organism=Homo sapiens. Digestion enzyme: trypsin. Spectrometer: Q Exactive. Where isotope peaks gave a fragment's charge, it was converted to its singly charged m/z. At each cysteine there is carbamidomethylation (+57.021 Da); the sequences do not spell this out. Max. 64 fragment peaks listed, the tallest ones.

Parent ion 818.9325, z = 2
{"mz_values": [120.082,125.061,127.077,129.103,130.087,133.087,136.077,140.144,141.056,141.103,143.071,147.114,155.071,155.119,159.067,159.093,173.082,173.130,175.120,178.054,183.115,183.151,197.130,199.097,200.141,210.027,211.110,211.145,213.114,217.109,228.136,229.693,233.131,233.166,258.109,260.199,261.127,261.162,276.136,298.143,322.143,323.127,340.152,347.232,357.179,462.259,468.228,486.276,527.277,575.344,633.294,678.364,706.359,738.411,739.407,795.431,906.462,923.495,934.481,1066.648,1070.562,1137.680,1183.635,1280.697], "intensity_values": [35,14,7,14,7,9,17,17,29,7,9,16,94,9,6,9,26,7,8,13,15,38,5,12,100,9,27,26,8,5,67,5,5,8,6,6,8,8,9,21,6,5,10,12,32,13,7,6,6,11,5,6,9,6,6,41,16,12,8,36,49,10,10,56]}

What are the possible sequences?
NLEPIFQGYIDSLK
ID confidence: 99%
Other candidates: none

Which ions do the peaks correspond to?
y1 +K = 147.114, y2 +L = 260.199, y3 +S = 347.232, y4 +D = 462.259, y5 +I = 575.344, y6 +Y = 738.411, y7 +G = 795.431, y8 +Q = 923.495, y9 +F = 1070.562, y10 +I = 1183.635, y11 +P = 1280.697, b2 +NL = 228.136, b3 +E = 357.179, y1-H2O = 129.103, y1-NH3 = 130.087, y8-NH3 = 906.462, b2-NH3 = 211.110, b3-NH3 = 340.152, a2 = 200.141, PI-CO internal = 183.151, PI internal = 211.145, IF-CO internal = 233.166, IF internal = 261.162, FQ internal = 276.136, PIFQ internal = 486.276, PIFQGY internal = 706.359, immonium F = 120.082, immonium Y = 136.077

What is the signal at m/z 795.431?
The ion observed at m/z 795.431 is y7. It represents the last 7 residues (GYIDSLK), charge 1+.

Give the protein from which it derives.
Keratin, type II cytoskeletal 2 epidermal (KRT2, P35908), residues 224 to 237.